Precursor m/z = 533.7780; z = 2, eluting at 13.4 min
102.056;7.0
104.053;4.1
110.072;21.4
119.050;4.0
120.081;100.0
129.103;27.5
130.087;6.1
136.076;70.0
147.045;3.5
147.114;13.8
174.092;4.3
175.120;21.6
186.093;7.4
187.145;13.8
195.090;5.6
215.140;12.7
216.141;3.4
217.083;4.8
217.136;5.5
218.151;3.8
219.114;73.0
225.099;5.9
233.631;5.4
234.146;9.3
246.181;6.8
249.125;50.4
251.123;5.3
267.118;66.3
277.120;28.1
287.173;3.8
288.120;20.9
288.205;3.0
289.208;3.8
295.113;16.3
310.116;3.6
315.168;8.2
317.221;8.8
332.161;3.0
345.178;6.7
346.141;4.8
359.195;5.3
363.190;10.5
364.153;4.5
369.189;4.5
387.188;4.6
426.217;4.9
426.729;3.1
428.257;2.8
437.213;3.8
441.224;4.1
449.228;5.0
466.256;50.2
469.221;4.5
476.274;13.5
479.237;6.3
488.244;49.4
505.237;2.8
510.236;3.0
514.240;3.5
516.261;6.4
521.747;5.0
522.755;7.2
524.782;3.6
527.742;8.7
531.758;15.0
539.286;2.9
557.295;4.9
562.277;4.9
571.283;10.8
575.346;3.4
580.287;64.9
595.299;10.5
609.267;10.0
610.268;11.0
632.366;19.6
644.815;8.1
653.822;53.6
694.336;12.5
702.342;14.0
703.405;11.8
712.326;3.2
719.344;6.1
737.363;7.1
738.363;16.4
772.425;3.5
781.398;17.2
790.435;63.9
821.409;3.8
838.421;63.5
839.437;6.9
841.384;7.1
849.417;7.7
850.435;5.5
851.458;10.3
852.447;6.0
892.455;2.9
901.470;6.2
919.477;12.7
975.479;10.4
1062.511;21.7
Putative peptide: FESAGVIESK
Confidence in the match: confident
Molecular formula: C47H75N11O17
Theoretical neutral mass: 1065.5342 Da
Taxon: Acididesulfobacillus acetoxydans
Neutral mass: 1065.541 Da
Matched peaks: {"imm. F": 120.081, "y8": 790.435, "a2": 249.125, "b2": 277.120, "y1-H2O": 129.103, "internal ESA": 288.120, "y6": 632.366, "y1": 147.114, "y4": 476.274, "y9": 919.477, "y7": 703.405, "y3": 363.190, "y2": 234.146, "internal SAGV": 315.168, "imm. E": 102.056, "y3-H2O": 345.178, "y9-H2O": 901.470, "y1-NH3": 130.087, "b3-H2O": 346.141, "b3": 364.153, "y8-H2O": 772.425, "y5": 575.346}

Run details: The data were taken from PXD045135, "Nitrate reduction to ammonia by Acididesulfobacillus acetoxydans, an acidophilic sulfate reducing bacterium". Material from Acididesulfobacillus acetoxydans was analysed. Experimental condition: strain: DSM 29876; material: cells; medium: anoxic basal medium with glycerol and yeast extract; time: mid-exponential phase; treatment: nitrate as electron acceptor (20 mM nitrate). Digestion protease: trypsin. Instrument: Orbitrap Exploris 480 (fragmentation by HCD).